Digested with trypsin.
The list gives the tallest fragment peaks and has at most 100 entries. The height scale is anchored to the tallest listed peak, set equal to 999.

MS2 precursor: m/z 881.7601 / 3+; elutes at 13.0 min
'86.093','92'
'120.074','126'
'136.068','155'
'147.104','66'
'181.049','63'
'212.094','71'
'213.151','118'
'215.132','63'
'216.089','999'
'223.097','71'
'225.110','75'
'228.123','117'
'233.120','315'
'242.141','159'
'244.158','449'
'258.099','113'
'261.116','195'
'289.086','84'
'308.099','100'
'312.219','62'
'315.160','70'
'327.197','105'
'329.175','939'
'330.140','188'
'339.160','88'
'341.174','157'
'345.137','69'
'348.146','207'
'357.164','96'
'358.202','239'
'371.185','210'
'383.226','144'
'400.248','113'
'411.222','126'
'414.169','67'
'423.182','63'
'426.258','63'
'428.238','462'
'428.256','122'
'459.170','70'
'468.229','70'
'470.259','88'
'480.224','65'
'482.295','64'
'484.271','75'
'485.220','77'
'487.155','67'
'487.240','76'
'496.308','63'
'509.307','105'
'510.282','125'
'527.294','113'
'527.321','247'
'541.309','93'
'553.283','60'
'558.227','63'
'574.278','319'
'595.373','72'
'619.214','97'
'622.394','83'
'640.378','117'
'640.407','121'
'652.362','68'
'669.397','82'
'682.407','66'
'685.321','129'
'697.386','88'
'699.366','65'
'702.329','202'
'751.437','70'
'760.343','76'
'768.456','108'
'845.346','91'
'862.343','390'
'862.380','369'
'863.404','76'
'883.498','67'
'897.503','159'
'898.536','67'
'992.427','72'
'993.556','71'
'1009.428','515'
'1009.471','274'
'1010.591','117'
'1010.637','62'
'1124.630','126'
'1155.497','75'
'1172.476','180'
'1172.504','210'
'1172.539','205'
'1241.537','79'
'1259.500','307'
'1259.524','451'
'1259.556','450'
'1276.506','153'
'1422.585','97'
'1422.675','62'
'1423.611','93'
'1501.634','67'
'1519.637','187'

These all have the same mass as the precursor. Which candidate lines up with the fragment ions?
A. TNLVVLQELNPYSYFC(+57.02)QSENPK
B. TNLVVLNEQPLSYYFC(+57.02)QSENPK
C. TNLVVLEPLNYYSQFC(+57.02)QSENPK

The answer is A.

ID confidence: 0.99
Fragment annotation: 1009.428 y8, 1259.524 y10, 862.380 y7, 574.278 y5, 527.321 b5, 358.202 y3, 1172.504 y9, 702.329 y6, 1519.637 y12, 897.503 b8, 685.321 y6-NH3, 411.222 b4-NH3, 1124.630 b10, 428.256 b4, 640.407 b6, 1010.591 b9, 768.456 b7, 509.307 b5-H2O, 1422.585 y11, 845.346 y7-NH3, 470.259 int(VLQE), 622.394 b6-H2O, 1241.537 y10-H2O, 760.343 y12 2+, 1155.497 y9-NH3, 992.427 y8-NH3, 993.556 b9-NH3, 751.437 b7-NH3, 1501.634 y12-H2O, 423.182 y7-NH3 2+